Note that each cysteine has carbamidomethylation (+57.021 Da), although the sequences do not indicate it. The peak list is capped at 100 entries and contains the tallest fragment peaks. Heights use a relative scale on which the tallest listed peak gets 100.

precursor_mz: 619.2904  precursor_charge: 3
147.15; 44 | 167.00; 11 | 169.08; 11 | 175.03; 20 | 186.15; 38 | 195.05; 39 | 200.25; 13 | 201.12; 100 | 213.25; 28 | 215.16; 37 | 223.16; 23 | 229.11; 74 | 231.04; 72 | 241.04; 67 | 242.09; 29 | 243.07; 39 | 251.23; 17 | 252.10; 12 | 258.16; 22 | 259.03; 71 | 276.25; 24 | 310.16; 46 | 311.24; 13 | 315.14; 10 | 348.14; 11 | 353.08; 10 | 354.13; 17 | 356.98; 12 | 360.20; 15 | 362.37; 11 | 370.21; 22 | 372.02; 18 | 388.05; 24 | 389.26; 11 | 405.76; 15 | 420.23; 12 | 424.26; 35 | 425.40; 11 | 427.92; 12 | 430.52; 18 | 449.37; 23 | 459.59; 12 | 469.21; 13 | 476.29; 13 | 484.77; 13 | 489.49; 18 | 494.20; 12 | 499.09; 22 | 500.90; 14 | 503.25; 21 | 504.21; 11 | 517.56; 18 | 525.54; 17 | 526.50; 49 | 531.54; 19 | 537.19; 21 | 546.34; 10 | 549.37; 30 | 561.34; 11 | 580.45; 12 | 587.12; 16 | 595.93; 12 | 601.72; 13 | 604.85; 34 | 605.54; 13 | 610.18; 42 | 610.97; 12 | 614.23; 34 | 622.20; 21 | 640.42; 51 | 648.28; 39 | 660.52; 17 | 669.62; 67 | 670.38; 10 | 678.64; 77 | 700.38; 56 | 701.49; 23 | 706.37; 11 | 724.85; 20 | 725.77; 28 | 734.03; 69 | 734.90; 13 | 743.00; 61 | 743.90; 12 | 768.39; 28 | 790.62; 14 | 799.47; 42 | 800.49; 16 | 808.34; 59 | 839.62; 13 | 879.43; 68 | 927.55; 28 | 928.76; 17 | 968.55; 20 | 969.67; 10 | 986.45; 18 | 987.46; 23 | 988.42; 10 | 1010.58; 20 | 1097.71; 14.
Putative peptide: EQ(+0.98)LEEEEEAKHNLEK
Confidence: good
Formula: C77H122N20O33 | Monoisotopic mass: 1854.8483 Da | Cleavages seen: 12 of 14 | Source protein: Myosin-9 (MYH9, P35579) | Position in protein: 1343-1357 | Stretches of unproven order: E1-Q2, N12-L13
Annotated peaks: 147.15: y1; 276.25: y2; 503.25: y4; 640.42: y5; 768.39: y6; 839.62: y7; 420.23: y7^2+; 968.55: y8; 484.77: y8^2+; 1097.71: y9; 549.37: y9^2+; 614.23: y10^2+; 678.64: y11^2+; 743.00: y12^2+; 799.47: y13^2+; 259.03: b2; 258.16: y2-H2O; 231.04: a2; 969.67: y8 iso1

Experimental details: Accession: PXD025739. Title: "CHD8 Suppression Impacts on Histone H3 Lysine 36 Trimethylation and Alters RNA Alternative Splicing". This sample is of Homo sapiens origin. Sample conditions: strain: iPSC-derived neural progenitor line GM8330-8; material: nuclear fraction; treatment: CHD8 immunoprecipitation (antibody NB100-60418, C-terminal); extract: co-immunoprecipitate, in-gel trypsin digest. Proteolysis was carried out with trypsin. MS instrument: Orbitrap Fusion | fragmentation: HCD. Fragments were measured at unit resolution, so match them within 0.5 m/z.